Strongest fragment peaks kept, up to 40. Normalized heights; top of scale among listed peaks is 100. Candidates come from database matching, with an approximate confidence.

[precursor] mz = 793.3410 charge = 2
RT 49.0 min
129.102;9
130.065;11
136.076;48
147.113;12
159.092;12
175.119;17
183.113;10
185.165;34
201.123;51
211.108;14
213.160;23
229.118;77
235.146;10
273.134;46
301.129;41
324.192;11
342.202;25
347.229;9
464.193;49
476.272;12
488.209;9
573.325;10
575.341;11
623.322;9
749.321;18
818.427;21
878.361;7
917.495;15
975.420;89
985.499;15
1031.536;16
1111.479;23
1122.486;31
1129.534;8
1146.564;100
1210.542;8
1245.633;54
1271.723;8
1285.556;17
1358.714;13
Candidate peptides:
1. NWYFPEGGNEGGMK (0.90)
Modified residues: none
Molecular formula: C71H96N18O22S
Monoisotopic mass: 1584.6667 Da
Precursor error: +0.5 ppm
Bond coverage: 6 of 13
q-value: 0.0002
Stretches of unproven order: N1-W2, G7-M13
Fragment ions:
mz,ion
129.102,y1-H2O
136.076,imm Y
147.113,y1
159.092,imm W
273.134,a2
301.129,b2
464.193,b3
488.209,y10++
749.321,y8
878.361,y9
975.420,y10
1122.486,y11
1285.556,y12

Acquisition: The sample: organism: Metallosphaera javensis; material: whole cells; treatment: none (host monoculture). Digestion: trypsin. Data were collected with HCD fragmentation on Orbitrap Exploris 480.